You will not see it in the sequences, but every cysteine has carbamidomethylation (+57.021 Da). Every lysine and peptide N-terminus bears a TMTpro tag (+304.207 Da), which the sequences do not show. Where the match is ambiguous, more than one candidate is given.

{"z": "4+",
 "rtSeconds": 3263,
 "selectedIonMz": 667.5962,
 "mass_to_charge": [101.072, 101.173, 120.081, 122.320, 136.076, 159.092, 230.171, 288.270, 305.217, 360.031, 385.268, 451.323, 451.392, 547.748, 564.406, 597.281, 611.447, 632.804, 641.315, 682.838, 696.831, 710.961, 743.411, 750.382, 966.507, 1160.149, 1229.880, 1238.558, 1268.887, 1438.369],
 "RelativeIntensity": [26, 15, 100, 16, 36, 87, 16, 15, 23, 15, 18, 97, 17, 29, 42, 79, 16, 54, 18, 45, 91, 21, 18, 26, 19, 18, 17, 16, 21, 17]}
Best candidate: GRDCGDEVAQWFTNYLK, 90%
Molecular formula: C106[13C]14H181N27[15N]4O35S
Calculated mass: 2666.3408 Da
Protein: Mitochondrial amidoxime reducing component 2 (Mtarc2, Q922Q1)
Neutral mass: 2666.356 Da
Order not fixed by the main ion series: G1-E7, W11-Y15
Peak labels:
120.08	F immonium
451.32	y1
696.83	b10^2+
159.09	W immonium
597.28	b8^2+
632.80	b9^2+
564.41	y2
136.08	Y immonium
547.75	b7^2+
101.07	Q immonium
305.22	tag ion

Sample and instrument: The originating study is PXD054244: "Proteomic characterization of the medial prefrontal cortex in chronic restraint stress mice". Sample origin: Mus musculus. Protease: trypsin. Run on Orbitrap Fusion Lumos.